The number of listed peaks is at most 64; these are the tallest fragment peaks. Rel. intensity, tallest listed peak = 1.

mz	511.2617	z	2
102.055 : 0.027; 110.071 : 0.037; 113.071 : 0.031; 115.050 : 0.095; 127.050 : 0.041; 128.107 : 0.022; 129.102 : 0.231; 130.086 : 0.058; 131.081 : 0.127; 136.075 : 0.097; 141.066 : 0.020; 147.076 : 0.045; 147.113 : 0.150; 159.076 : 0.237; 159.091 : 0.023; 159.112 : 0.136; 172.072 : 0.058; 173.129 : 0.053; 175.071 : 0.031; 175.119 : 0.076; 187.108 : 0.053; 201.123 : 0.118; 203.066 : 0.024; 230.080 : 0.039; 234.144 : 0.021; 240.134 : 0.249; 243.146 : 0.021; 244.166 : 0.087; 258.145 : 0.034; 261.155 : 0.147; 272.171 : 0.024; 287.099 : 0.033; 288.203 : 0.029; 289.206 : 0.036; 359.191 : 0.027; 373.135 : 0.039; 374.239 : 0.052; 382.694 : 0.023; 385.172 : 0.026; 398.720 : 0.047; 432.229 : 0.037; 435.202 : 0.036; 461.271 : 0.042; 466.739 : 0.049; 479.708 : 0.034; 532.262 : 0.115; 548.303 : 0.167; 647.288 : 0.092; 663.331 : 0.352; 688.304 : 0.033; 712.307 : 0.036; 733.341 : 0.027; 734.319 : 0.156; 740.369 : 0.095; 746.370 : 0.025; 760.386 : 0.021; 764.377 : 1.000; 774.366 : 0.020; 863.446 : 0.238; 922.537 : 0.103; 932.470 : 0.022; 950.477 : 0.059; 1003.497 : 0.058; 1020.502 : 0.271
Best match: ASVTDSSINK [0.99]
PTMs: none | Precursor mass error: +0.1 ppm | Share of listed intensity explained: 66% | Backbone bonds with an ion: 9 of 9 | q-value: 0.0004 | Precursor neutral mass: 1020.509 Da | Residues whose order the peaks leave open: none
Ion assignments: y1-H2O at 129.102, y1-NH3 at 130.086, a2 at 131.081, b2-H2O at 141.066, internal-SS-CO at 147.076, y1 at 147.113, b2 at 159.076, internal-SV-CO at 159.112, internal-VT-CO at 173.129, internal-SS at 175.071, internal-SV at 187.108, internal-VT at 201.123, internal-DS at 203.066, b3-H2O at 240.134, y2-H2O at 243.146, b3 at 258.145, y2 at 261.155, b4 at 359.191, y3 at 374.239, y7++ at 382.694, y8++ at 432.229, y4 at 461.271, y9-H2O++ at 466.739, y5 at 548.303, y6 at 663.331, y7-H2O at 746.370, y7 at 764.377, y8 at 863.446, y9-H2O at 932.470, y9 at 950.477

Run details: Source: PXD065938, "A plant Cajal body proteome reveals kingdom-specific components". In terms of species, the sample is from Nicotiana benthamiana. Conditions of this sample: material: leaf nuclear fractions and isolated Cajal bodies; extract: fluorescence-activated sorted nuclei and particles, crosslink reversed; method: label-free, Orbitrap Exploris 480, top20 HCD; pooled peak list. Proteins were subjected to digestion with trypsin. Fragments with a clear isotope pattern were recalculated as singly charged ions.